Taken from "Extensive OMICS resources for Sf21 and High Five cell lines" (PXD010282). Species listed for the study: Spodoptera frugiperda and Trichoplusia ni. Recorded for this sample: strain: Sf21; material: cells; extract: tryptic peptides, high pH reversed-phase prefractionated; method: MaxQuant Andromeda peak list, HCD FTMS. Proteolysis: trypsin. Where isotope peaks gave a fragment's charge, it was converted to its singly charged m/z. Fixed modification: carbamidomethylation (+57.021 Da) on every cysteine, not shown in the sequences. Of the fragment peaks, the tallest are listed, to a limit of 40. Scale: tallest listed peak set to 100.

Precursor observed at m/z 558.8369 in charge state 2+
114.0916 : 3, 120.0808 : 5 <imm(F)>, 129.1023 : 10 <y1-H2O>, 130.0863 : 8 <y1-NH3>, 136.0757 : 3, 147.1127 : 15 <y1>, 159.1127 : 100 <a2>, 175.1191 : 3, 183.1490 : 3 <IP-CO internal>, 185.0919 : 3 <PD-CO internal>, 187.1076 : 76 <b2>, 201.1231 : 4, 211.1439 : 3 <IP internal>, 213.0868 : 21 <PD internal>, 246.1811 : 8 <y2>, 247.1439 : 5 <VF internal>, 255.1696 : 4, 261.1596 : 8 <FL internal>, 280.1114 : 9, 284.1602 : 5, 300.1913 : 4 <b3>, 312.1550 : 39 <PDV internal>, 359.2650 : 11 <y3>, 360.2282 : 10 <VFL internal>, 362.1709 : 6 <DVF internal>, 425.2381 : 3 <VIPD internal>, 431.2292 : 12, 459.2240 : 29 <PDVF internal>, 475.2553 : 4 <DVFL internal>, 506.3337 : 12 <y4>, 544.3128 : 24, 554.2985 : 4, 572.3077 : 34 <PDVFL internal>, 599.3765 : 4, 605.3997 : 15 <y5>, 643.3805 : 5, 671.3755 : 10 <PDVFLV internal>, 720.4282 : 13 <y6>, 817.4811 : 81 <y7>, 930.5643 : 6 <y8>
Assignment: SVIPDVFLVK
Conf.: secure, 99%
PTMs: none | Formula: C54H89N11O14 | Precursor mass error: +0.2 ppm | Backbone bonds with an ion: 8 of 9 | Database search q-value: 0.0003 | Measured neutral mass: 1115.659 Da